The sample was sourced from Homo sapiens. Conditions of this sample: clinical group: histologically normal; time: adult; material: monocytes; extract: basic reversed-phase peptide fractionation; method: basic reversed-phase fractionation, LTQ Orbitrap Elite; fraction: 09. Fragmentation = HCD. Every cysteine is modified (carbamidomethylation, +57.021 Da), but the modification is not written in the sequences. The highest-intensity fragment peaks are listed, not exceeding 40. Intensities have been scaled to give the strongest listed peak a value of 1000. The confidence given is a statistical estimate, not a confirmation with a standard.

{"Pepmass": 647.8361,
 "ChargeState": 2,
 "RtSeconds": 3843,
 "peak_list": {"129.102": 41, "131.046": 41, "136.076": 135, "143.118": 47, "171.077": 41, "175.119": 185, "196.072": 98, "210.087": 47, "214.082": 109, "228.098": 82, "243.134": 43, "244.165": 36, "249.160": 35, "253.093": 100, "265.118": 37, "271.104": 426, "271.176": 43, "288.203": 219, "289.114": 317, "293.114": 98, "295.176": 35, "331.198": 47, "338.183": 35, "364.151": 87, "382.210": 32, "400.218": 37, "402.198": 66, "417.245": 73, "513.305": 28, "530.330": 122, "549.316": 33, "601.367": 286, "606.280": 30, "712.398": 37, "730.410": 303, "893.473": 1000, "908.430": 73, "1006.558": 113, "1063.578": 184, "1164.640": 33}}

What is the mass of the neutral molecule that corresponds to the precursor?
1293.658 Da; that is (m/z − 1.00728) times 2.

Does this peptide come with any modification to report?
Yes. Present: carbamylation on the N-terminus.

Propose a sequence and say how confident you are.
(carb)-STGIYEALELR, very high, 99%

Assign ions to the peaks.
b1 = 131.046; Y immonium = 136.076; y1 = 175.119; b2-H2O = 214.082; internal LE = 243.134; internal YE-CO = 265.118; b3-H2O = 271.104; y2-NH3 = 271.176; y2 = 288.203; b3 = 289.114; internal YE = 293.114; internal YEA = 364.151; y3-NH3 = 400.218; b4 = 402.198; y3 = 417.245; y4-NH3 = 513.305; y4 = 530.330; y5 = 601.367; y6-H2O = 712.398; y6 = 730.410; y7 = 893.473; y8 = 1006.558; y9 = 1063.578